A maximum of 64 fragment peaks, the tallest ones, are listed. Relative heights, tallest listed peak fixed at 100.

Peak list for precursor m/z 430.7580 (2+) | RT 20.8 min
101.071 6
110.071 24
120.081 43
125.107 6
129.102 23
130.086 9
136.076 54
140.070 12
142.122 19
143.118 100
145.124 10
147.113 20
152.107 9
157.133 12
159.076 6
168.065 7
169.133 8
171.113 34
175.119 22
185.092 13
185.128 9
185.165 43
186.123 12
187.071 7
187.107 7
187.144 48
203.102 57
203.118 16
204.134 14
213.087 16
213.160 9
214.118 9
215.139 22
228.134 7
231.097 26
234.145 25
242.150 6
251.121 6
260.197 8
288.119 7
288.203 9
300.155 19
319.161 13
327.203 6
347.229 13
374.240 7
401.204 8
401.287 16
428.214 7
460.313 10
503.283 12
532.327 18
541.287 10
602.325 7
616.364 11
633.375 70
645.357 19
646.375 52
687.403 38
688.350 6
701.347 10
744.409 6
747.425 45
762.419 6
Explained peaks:
y1 147.113
y2 234.145
y3 347.229
y4 460.313
y6 646.375
y7 747.425
b2 215.139
b4 401.204
y1-H2O 129.102
y1-NH3 130.086
a2 187.144
TGE internal 288.119
GEL internal 300.155
Interpretation: LTGELLSK, 99%
Modifications: none; Precursor error: -0.0 ppm
Likely interfering peptide: AVAIENLK (2+), giving b2 171.113, b3 242.150, y2 260.197, y3 374.240, y4 503.283, y5 616.364, y6 687.403

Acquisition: Cleaved with trypsin. Tandem mass spectra were obtained on Orbitrap Fusion by means of HCD fragmentation.